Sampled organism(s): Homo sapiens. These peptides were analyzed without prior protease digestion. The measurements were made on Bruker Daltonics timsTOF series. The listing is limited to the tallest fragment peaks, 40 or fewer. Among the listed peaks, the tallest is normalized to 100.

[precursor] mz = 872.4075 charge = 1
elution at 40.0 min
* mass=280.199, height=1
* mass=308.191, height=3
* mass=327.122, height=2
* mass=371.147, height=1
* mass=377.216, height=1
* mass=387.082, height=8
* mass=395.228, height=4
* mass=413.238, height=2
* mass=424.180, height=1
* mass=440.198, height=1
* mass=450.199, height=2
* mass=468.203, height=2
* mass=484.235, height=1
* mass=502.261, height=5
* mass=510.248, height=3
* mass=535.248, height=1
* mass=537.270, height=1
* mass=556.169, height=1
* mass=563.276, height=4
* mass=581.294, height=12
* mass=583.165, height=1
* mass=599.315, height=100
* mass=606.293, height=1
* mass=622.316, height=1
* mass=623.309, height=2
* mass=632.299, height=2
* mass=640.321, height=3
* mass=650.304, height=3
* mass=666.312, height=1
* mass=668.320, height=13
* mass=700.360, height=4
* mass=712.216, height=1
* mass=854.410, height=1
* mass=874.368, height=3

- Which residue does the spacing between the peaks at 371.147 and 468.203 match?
  The spacing comes out at 97.056. That corresponds to proline (P), residue mass 97.053.

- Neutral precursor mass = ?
  That works out to 871.400 Da: (m/z − 1.00728) × 1.

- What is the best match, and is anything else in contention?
  #1 DGTPPLSW: near certain

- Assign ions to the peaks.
  y5 at 599.315, b7 at 668.320, b6 at 581.294, y4 at 502.261, y6 at 700.360, b6-H2O at 563.276, int PPLS at 395.228, b7-H2O at 650.304, int PPL at 308.191, a7 at 640.321, b5 at 468.203, b5-H2O at 450.199, precursor-H2O at 854.410, b4 at 371.147

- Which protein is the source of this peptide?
  Interleukin-1 receptor-associated kinase 4 (IRAK4, Q9NWZ3), residues 278 to 285.

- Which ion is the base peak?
  m/z 599.315 is due to y5, that is, the last 5 residues (PPLSW), charge 1+.

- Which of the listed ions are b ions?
  b4, b5, b6 and b7.

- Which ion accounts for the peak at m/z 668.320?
  The peak at m/z 668.320 is b7: the first 7 residues (DGTPPLS), charge 1+.